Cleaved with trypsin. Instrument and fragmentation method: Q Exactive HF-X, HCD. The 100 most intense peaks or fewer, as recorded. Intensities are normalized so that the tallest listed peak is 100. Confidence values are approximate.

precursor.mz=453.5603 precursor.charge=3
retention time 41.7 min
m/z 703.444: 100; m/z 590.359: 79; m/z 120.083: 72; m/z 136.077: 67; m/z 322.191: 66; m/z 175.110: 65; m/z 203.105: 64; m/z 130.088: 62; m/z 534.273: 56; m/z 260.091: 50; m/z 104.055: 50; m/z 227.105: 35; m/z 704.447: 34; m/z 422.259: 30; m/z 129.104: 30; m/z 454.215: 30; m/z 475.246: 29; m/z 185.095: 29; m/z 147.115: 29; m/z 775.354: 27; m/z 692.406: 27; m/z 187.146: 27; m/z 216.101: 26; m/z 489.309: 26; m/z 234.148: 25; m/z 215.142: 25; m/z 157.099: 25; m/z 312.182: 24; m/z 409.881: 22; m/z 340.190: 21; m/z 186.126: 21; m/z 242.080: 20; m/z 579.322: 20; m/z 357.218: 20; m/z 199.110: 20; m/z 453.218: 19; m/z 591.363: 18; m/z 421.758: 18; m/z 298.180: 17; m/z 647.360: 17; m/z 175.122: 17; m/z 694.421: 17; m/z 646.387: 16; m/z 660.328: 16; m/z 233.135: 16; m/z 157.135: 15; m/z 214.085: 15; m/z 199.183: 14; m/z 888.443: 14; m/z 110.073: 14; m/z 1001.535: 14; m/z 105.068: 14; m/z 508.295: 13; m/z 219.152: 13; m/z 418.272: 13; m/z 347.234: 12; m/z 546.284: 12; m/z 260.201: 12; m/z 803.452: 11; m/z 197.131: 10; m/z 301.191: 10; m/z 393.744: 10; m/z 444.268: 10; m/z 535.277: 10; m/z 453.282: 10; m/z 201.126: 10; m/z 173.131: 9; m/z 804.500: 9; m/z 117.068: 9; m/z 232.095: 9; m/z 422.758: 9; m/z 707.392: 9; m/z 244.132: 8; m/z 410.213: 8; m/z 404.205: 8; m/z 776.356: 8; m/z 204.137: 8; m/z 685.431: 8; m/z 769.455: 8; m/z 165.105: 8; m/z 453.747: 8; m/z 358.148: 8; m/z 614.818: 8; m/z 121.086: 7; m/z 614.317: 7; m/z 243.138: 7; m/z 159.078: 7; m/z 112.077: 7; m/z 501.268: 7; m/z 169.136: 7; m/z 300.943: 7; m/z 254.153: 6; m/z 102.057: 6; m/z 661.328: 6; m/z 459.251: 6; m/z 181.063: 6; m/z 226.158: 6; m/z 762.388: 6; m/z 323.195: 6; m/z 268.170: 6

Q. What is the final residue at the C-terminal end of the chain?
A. R, arginine.

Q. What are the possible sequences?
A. MPELIDNAYHR (99%)

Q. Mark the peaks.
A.
mz,ion
136.077,imm(Y)
104.055,imm(M)
475.246,y3
775.354,y6
312.182,y2
409.881,y10^3
175.122,y1
660.328,y5
888.443,y7
110.073,imm(H)
1001.535,y8
546.284,y4
410.213,y10^3 iso1
776.356,y6 iso1
358.148,b3
614.818,y10^2 iso1
614.317,y10^2
501.268,y8^2
102.057,imm(E)
661.328,y5 iso1
Apparently also in the isolation window: TTLTAAISK/2 at m/z 453.27, with y1 147.115, b2 203.105, y2 234.148, y3 347.234, y4 418.272, y5 489.309, y6 590.359, y7 703.444